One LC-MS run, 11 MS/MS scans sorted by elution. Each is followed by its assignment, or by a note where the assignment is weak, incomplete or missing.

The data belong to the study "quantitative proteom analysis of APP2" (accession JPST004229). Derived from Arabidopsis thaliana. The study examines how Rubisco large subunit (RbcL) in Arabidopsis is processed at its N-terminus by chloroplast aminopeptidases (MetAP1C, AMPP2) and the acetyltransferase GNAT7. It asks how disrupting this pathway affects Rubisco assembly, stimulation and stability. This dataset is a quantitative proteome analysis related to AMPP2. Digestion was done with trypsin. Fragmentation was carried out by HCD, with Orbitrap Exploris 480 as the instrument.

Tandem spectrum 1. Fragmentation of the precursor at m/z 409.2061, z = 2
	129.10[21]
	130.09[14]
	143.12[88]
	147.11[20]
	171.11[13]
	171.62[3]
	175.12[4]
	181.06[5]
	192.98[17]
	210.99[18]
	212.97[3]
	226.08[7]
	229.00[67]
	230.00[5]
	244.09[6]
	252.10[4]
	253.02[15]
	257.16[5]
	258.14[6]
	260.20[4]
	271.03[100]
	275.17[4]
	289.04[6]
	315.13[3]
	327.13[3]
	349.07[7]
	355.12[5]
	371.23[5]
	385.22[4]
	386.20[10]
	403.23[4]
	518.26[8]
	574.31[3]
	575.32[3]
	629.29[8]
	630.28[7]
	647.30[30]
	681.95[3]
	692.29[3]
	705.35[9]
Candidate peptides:
#1 GLEDQQK [99%]
Molecular formula: C33H56N10O14; Theoretical neutral mass: 816.3977 Da; Precursor mass error: -0.1 ppm; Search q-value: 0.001; Species: Arabidopsis thaliana
Annotated peaks:
y1 147.11
y2 275.17
y3 403.23
y4 518.26
y5 647.30
b2 171.11
y1-H2O 129.10
y1-NH3 130.09
y2-H2O 257.16
y2-NH3 258.14
y3-H2O 385.22
y3-NH3 386.20
y5-H2O 629.29
a2 143.12

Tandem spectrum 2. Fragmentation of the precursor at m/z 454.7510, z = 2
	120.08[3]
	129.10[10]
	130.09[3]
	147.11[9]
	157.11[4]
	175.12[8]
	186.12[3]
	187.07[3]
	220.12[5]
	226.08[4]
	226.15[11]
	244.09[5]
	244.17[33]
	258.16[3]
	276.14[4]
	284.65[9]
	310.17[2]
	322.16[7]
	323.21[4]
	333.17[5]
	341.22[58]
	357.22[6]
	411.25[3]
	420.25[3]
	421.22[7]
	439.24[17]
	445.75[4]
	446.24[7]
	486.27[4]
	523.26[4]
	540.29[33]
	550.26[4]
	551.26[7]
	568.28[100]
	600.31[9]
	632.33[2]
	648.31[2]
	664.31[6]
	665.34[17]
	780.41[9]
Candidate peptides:
#1 RGPQEPPK [99%]
Molecular formula: C39H65N13O12; Theoretical neutral mass: 907.4876 Da; Precursor mass error: -0.1 ppm; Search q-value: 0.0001
Annotated peaks:
y1 147.11
y2 244.17
y3 341.22
b4 439.24
b4^2+ 220.12
b5 568.28
b5^2+ 284.65
b6 665.34
b6^2+ 333.17
y1-H2O 129.10
y1-NH3 130.09
y2-H2O 226.15
y3-H2O 323.21
b5-NH3 551.26
b5-NH3^2+ 276.14
b6-NH3 648.31
a4 411.25
a5 540.29
parent-H2O^2+ 445.75
parent-NH3^2+ 446.24
Probable second peptide in the scan: GGENEVM(+15.99)R [z=2] - y1 175.12, b3 244.09, y2 322.16, y3 421.22, y4 550.26, y5 664.31

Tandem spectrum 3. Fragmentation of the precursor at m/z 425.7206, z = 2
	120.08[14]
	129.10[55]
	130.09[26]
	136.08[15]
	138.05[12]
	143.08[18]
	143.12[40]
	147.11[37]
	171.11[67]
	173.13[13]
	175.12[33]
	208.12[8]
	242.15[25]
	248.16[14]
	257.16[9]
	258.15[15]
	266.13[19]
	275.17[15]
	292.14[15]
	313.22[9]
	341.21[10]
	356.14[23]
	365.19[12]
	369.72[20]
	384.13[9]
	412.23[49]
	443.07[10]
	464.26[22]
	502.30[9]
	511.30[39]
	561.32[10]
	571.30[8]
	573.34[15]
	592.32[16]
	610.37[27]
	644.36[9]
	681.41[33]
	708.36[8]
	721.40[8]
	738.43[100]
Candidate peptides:
#1 AAM(+15.99)EAITK [90%]
Molecular formula: C35H63N9O13S; Theoretical neutral mass: 849.4266 Da; Precursor mass error: +0.0 ppm; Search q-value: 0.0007
Annotated peaks:
y1 147.11
y2 248.16
y5 561.32
y6 708.36
b2 143.08
y1-H2O 129.10
y1-NH3 130.09
y6-CH4SO 644.36
Probable second peptide in the scan: LGAVVHQK [z=2] - b2 171.11, b3 242.15, y2 275.17, y3 412.23, y4 511.30, y5 610.37, y6 681.41, y7 738.43

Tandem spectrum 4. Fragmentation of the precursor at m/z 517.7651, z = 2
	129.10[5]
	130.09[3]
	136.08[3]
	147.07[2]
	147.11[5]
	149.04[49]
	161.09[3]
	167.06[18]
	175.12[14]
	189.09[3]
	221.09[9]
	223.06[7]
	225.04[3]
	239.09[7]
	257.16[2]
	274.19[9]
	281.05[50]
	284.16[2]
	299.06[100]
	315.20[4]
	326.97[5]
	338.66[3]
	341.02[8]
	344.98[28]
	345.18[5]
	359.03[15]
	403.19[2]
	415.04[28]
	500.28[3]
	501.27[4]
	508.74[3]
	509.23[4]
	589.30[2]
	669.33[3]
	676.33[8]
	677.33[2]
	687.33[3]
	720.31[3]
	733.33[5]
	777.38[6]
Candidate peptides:
#1 SGLTSQASQR [90%]
Molecular formula: C40H71N15O17; Theoretical neutral mass: 1033.5152 Da; Precursor mass error: +0.4 ppm; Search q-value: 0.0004
Annotated peaks:
y1 175.12
y5 589.30
y6 676.33
y7 777.38

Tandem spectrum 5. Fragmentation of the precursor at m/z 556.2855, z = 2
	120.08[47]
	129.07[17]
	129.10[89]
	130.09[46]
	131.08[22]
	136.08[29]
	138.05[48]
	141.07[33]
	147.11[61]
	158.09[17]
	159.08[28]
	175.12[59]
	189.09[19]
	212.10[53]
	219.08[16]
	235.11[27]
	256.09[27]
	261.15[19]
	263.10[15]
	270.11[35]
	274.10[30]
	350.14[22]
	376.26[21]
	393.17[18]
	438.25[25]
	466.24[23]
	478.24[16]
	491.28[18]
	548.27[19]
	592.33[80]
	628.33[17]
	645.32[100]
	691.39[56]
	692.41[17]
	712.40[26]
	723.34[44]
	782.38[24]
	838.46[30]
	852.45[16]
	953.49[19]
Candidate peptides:
#1 ASDFVTDKTK [99%]
Molecular formula: C48H78N12O18; Theoretical neutral mass: 1110.5557 Da; Precursor mass error: +0.7 ppm; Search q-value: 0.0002
Annotated peaks:
y1 147.11
y3 376.26
y4 491.28
y5 592.33
y6 691.39
y7 838.46
y8 953.49
b2 159.08
b3 274.10
y1-H2O 129.10
y1-NH3 130.09
b2-H2O 141.07
b3-H2O 256.09
a2 131.08
internal SDF 350.14
F immonium 120.08

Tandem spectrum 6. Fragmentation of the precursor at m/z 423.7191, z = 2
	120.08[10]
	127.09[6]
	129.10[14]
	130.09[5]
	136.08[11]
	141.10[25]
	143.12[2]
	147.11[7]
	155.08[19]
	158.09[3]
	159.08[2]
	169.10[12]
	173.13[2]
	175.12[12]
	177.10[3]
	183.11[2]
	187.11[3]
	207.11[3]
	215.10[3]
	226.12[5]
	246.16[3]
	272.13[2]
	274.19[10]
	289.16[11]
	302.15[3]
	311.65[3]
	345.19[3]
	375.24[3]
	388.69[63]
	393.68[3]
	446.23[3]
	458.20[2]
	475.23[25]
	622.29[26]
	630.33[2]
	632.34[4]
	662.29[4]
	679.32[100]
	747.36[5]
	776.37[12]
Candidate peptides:
#1 VDSVGDVR [90%]
Molecular formula: C34H59N11O14; Theoretical neutral mass: 845.4243 Da; Precursor mass error: -0.8 ppm; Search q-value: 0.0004
Annotated peaks:
y1 175.12
y2 274.19
y4 446.23
y6 632.34
y7 747.36
b2 215.10
y1-NH3 158.09
a2 187.11

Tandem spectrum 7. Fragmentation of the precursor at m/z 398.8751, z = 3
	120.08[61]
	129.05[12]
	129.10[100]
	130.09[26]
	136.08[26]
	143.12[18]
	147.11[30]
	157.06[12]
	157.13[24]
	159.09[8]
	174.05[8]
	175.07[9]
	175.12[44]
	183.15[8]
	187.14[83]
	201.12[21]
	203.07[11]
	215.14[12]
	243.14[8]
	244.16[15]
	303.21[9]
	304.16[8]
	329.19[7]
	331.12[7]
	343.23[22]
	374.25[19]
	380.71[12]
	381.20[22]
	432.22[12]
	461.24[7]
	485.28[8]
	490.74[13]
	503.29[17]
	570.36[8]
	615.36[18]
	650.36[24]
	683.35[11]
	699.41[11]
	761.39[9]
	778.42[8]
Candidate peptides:
#1 TLSDQFEAKR [99%]
Molecular formula: C51H83N15O18; Theoretical neutral mass: 1193.6041 Da; Precursor mass error: -0.5 ppm; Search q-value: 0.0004
Annotated peaks:
y1 175.12
y2 303.21
y3 374.25
y4 503.29
y5 650.36
y6 778.42
y8^2+ 490.74
b2 215.14
y4-H2O 485.28
y6-NH3 761.39
y6-H2O^2+ 380.71
y6-NH3^2+ 381.20
a2 187.14
internal SD-CO 175.07
internal LS 201.12
internal SD 203.07
internal SDQ 331.12
F immonium 120.08

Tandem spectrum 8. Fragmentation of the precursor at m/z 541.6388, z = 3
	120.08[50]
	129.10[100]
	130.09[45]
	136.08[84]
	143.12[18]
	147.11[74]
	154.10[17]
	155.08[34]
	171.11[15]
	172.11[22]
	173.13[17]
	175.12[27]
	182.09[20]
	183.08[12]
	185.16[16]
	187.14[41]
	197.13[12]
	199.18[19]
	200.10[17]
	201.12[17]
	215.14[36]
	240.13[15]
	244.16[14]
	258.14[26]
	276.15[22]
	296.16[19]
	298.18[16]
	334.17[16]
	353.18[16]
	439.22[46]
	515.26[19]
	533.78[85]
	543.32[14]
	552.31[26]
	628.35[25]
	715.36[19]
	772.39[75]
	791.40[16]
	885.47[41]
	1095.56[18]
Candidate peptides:
#1 ITTLVAEKESYIQK [60%]
Annotated peaks:
y1 147.11
y9 1095.56
b2 215.14
y1-H2O 129.10
y1-NH3 130.09
y2-NH3 258.14
b2-H2O 197.13
b3-H2O 298.18
a2 187.14
Y immonium 136.08

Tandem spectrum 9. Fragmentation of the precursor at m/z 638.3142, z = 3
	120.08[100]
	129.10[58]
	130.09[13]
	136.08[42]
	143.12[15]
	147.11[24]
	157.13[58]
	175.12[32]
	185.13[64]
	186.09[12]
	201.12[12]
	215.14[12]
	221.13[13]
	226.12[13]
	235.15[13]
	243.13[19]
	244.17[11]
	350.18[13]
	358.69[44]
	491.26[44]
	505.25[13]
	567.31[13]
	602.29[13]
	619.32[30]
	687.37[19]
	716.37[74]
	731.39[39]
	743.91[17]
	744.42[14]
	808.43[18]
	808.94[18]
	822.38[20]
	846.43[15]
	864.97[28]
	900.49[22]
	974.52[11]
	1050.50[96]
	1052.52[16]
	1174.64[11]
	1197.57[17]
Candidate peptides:
#1 ANYRPYGIDFPQGTTGR [99%]
Molecular formula: C85H125N25O26; Theoretical neutral mass: 1911.9228 Da; Precursor mass error: -1.0 ppm; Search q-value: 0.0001
Annotated peaks:
y1 175.12
y5 491.26
y6 619.32
y7 716.37
y7^2+ 358.69
b2 186.09
b4 505.25
b5 602.29
b7 822.38
b9 1050.50
b10 1197.57
y7-NH3^2+ 350.18
internal PQ 226.12
F immonium 120.08
Y immonium 136.08

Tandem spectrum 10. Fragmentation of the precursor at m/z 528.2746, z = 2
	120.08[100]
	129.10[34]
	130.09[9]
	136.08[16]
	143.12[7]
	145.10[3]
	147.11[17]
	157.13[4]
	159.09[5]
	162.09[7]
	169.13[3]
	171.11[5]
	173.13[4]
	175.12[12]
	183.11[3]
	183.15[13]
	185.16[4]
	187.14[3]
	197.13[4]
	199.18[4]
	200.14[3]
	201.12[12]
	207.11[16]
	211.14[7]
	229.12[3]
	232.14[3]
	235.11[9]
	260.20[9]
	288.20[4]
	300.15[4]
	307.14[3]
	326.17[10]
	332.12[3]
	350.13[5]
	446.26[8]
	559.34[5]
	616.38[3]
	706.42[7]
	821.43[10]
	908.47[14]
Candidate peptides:
#1 FSDFIGELK [99%]
Molecular formula: C50H74N10O15; Theoretical neutral mass: 1054.5335 Da; Precursor mass error: +1.1 ppm; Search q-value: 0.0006
Annotated peaks:
y1 147.11
y2 260.20
y4 446.26
y5 559.34
y6 706.42
y7 821.43
y8 908.47
b2 235.11
b3 350.13
y1-H2O 129.10
y1-NH3 130.09
b3-H2O 332.12
a2 207.11
internal IG-CO 143.12
internal IG 171.11
internal IGE 300.15
F immonium 120.08

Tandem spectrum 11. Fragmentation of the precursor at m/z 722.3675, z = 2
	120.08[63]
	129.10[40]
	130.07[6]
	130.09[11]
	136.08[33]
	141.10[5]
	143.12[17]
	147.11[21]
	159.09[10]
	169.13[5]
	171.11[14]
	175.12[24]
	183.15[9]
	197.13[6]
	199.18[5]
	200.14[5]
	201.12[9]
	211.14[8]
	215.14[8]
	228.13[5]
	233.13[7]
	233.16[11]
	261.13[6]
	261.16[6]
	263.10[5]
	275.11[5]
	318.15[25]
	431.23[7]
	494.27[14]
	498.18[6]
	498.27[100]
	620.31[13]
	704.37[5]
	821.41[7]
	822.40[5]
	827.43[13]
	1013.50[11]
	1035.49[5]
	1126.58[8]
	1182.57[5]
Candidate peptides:
#1 AVM(+15.99)LWTLDPPER [99%]
Molecular formula: C65H102N16O19S; Theoretical neutral mass: 1442.7228 Da; Precursor mass error: -1.6 ppm; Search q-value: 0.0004
Annotated peaks:
y1 175.12
y4 498.27
y7 827.43
y8 1013.50
y9 1126.58
b2 171.11
b3 318.15
b4 431.23
a2 143.12
internal TL-H2O 197.13
internal TL 215.14
internal M(+15.99)L-CO 233.13
internal M(+15.99)L 261.13
W immonium 159.09